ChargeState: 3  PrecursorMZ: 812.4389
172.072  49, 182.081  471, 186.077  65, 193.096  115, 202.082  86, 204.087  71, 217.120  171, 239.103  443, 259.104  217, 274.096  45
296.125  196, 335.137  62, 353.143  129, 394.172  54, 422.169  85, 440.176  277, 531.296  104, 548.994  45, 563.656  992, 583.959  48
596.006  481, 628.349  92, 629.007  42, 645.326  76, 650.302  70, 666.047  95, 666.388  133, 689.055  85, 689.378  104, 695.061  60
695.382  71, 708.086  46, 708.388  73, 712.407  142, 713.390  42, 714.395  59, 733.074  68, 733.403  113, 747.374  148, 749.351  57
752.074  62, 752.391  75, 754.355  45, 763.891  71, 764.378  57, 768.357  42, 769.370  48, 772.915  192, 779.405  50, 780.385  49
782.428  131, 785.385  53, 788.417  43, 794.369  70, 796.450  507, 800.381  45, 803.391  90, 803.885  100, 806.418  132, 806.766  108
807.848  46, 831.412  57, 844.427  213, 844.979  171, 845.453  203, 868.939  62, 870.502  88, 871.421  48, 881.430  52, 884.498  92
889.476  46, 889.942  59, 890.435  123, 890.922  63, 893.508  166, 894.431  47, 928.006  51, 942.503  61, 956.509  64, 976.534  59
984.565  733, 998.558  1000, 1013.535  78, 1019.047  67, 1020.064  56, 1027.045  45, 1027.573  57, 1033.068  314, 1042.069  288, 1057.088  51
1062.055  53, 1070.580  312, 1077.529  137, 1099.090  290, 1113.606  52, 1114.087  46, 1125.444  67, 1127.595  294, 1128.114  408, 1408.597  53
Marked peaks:
182.081  y1 +Y
239.103  y2 +G
296.125  y3 +G
353.143  y4 +G
440.176  y5 +S
650.302  y7 +PI
747.374  y8 +P
844.427  y9 +P
733.403  y15++
712.407  b12++
796.450  b14++ +PA
844.979  b15++ +P
893.508  b16++ +P
998.558  b18++ +PI
1042.069  b19++ +S
1070.580  b20++ +G
1099.090  b21++ +G
1127.595  b22++ +G
335.137  y4-H2O
422.169  y5-H2O
889.476  y18-NH3++
752.391  b13-NH3++
884.498  b16-H2O++
1033.068  b19-H2O++
1062.055  b20-NH3++
806.418  precursor-H2O+++
806.766  precursor-NH3+++
172.072  internal-GGG
202.082  internal-SGG
259.104  internal-SGGG
1128.114  b22++ 13C
Likeliest peptide: LDKKREEAPSLRPAPPPISGGGY (90%)
Matched intensity: 50%; Bond coverage: 10 of 22; Source protein: Fibrinogen beta chain (FGB, P02675); Taxon: Homo sapiens; Observed mass: 2434.295 Da

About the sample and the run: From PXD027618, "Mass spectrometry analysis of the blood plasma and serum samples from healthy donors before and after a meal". The analysed material came from Homo sapiens. No protease step here; the peptides were measured undigested. Instrument used: Q Exactive HF.